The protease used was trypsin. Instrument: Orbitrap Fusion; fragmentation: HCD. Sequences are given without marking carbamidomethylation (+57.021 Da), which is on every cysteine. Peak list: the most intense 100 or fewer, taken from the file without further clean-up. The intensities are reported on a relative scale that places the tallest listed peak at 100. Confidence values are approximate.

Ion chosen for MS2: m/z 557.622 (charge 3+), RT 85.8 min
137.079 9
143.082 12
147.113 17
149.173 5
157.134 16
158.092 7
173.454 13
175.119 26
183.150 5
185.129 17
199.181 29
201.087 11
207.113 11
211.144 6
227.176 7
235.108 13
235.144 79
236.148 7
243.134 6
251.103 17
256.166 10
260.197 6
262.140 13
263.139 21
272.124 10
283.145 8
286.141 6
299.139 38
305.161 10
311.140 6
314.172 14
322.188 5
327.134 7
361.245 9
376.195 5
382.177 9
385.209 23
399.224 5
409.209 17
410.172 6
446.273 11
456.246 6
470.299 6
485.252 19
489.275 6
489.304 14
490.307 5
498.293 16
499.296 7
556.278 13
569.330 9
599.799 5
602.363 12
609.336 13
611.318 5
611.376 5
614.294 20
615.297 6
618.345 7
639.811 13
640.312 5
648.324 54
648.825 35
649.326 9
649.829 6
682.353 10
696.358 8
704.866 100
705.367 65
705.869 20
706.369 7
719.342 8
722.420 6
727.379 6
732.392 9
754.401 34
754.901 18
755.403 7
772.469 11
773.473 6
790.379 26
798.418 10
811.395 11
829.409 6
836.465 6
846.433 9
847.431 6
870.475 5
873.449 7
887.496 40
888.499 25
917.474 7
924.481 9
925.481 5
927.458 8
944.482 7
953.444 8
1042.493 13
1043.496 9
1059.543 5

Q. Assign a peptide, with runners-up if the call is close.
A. YVLPRDEAIEYFR (near certain)

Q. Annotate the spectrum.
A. 157.134 (AI-CO internal) | 158.092 (y1-NH3) | 175.119 (y1) | 183.150 (LP-CO internal) | 185.129 (AI internal) | 201.087 (EA internal) | 211.144 (LP internal) | 235.144 (a2) | 236.148 (a2+i) | 243.134 (IE internal) | 263.139 (b2) | 283.145 (YF-CO internal) | 299.139 (y4-NH3²⁺) | 305.161 (y2-NH3) | 311.140 (YF internal) | 314.172 (EAI internal) | 322.188 (y2) | 485.252 (y3) | 599.799 (y9²⁺) | 614.294 (y4) | 615.297 (y4+i) | 639.811 (y10-NH3²⁺) | 640.312 (y10-NH3²⁺+i) | 648.324 (y10²⁺) | 648.825 (y10²⁺+i) | 649.326 (y10²⁺+2i) | 649.829 (y10²⁺+3i) | 682.353 (PRDEAI internal) | 696.358 (y11-NH3²⁺) | 704.866 (y11²⁺) | 705.367 (y11²⁺+i) | 705.869 (y11²⁺+2i) | 706.369 (y11²⁺+3i) | 727.379 (y5) | 754.401 (y12²⁺) | 754.901 (y12²⁺+i) | 755.403 (y12²⁺+2i) | 798.418 (y6) | 873.449 (b7) | 927.458 (y7) | 944.482 (b8) | 1042.493 (y8) | 1043.496 (y8+i)

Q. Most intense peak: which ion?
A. m/z 704.866 is y11²⁺: the last 11 residues (LPRDEAIEYFR), charge 2+.

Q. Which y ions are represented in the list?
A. y1, y2, y3, y4, y5, y6, y7, y8, y9, y10, y11 and y12.

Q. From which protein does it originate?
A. Threonine--tRNA ligase (thrS, Q8RFS6), residues 118 to 130.